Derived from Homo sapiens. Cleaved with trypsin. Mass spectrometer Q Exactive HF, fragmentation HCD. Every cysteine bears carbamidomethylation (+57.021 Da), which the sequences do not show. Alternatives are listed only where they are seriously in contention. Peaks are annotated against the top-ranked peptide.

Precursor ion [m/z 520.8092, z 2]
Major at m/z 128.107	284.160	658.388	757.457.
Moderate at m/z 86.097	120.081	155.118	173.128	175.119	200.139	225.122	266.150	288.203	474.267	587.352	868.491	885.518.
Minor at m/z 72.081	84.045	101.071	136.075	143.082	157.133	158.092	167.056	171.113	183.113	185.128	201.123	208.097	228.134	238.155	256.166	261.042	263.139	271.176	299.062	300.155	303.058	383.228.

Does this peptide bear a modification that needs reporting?
The answer is yes: acetylation on the N-terminus.

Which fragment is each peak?
175.119 -> y1 +R, 288.203 -> y2 +L, 474.267 -> y4 +GE, 587.352 -> y5 +L, 658.388 -> y6 +A, 757.457 -> y7 +V, 885.518 -> y8 +Q, 284.160 -> b2 +[Acetyl]-LQ, 383.228 -> b3 +V, 158.092 -> y1-NH3, 271.176 -> y2-NH3, 868.491 -> y8-NH3, 266.150 -> b2-H2O, 128.107 -> a1, 256.166 -> a2, 157.133 -> internal-AL-CO, 171.113 -> internal-VA, 185.128 -> internal-AL, 200.139 -> internal-QV-CO, 228.134 -> internal-QV, 300.155 -> internal-LGE, 72.081 -> V immonium, 84.045 -> E-H2O immonium, 86.097 -> L/I immonium, 101.071 -> Q immonium

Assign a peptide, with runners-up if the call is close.
[Acetyl]-LQVALGELR
ID confidence: 90%

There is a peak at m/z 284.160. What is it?
m/z: 284.160 | Ion: b2 | Description: the first 2 residues (LQ), charge 1+

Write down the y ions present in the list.
y1, y2, y4, y5, y6, y7 and y8.